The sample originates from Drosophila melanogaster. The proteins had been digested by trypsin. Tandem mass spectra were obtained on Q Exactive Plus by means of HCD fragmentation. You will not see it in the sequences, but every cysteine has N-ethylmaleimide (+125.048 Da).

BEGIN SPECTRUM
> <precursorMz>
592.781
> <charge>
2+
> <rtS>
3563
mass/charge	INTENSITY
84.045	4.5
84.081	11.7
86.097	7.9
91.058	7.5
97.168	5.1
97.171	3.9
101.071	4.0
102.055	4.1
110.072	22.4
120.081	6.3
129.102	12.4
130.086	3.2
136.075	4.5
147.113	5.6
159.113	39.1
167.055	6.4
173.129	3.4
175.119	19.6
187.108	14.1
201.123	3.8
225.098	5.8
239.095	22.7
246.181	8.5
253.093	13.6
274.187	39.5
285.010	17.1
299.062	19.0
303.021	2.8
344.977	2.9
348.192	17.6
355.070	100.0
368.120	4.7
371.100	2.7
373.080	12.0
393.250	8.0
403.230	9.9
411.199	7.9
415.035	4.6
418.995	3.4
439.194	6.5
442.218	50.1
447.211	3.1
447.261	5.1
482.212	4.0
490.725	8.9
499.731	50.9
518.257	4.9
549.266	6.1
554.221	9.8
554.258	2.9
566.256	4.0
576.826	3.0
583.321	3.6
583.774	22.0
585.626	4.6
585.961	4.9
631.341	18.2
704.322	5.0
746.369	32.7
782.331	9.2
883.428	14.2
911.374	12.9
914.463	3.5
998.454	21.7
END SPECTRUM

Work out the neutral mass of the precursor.
A neutral mass of 1183.547 Da follows from (m/z − 1.00728) × 2.

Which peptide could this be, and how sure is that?
SVDHDLDEVR, probability 99%

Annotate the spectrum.
175.119 → y1
274.187 → y2
403.230 → y3
518.257 → y4
631.341 → y5
746.369 → y6
883.428 → y7
442.218 → y7^2
998.454 → y8
499.731 → y8^2
549.266 → y9^2
187.108 → b2
439.194 → b4
554.221 → b5
782.331 → b7
911.374 → b8
490.725 → y8-H2O^2
159.113 → a2
411.199 → a4
583.774 → prec-H2O^2
225.098 → DH-CO internal
253.093 → DH internal
368.120 → DHD internal
84.045 → imm. E-H2O
86.097 → imm. L/I
102.055 → imm. E
110.072 → imm. H

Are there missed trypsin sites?
None present.

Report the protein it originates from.
Uncharacterized protein, isoform B (EP(2)2054, A1Z9K0), residues 1128 to 1137; it is shared, with other genes numbering 2.